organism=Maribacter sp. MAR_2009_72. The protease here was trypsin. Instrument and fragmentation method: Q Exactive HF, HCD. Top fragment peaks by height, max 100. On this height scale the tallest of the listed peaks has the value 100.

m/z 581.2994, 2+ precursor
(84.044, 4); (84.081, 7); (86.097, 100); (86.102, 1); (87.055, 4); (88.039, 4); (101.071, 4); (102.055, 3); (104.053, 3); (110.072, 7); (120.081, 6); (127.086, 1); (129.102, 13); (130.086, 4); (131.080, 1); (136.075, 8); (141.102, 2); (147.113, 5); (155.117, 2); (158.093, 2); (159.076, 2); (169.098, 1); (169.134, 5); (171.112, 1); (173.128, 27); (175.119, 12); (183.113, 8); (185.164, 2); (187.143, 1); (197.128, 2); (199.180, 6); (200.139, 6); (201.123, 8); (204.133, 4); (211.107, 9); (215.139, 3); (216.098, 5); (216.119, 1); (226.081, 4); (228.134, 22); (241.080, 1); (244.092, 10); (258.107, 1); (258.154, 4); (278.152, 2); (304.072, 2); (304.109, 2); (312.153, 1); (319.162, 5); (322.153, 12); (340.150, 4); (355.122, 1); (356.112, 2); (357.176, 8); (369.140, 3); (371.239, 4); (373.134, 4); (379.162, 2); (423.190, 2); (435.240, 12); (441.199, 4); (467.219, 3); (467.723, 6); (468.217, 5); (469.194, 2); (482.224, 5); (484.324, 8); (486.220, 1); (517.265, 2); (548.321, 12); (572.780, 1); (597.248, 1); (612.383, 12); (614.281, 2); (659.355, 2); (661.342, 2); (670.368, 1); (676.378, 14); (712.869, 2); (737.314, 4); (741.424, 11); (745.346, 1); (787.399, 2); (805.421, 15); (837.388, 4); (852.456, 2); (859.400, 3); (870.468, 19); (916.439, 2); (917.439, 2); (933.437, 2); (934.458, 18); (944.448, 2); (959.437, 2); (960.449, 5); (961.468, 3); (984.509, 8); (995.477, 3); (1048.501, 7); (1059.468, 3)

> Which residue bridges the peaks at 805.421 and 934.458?
Subtraction gives 129.037, which matches the residue mass of glutamate (E) (129.043).

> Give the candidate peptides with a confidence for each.
INEEQLIM[+15.9949]R, probability 99%

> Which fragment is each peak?
immonium L/I 86.097, b2 228.134, y7-CH4SO 870.468, y7 934.458, y6 805.421, y5 676.378, y4 548.321, y3 435.240, y1 175.119, y5-CH4SO 612.383, y2 322.153, y6-CH4SO 741.424, int(NE) 244.092, b2-NH3 211.107, y8-CH4SO 984.509, b3 357.176, y4-CH4SO 484.324, y8 1048.501, a2 200.139, int(NE-CO) 216.098, immonium E-H2O 84.044, y2-CH4SO 258.154, int(NEE) 373.134, y3-CH4SO 371.239, b3-NH3 340.150, immonium N 87.055, immonium Q 101.071, int(NE-H2O) 226.081, immonium E 102.055, immonium M 104.053, b5 614.281, b4-NH3 469.194, y5-NH3 659.355, y1-NH3 158.093, y7-NH3 917.439, int(EQ) 258.107, b4 486.220, prec-NH3 2+ 572.780, b5-NH3 597.248, int(NEE-H2O) 355.122

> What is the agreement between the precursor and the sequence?
The calculated value is m/z 581.3003, and the resulting error is -1.5 ppm.

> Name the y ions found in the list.
y1, y2, y3, y4, y5, y6, y7 and y8.

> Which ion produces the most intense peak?
The signal at m/z 86.097 corresponds to immonium L/I, namely the immonium ion of leucine or isoleucine.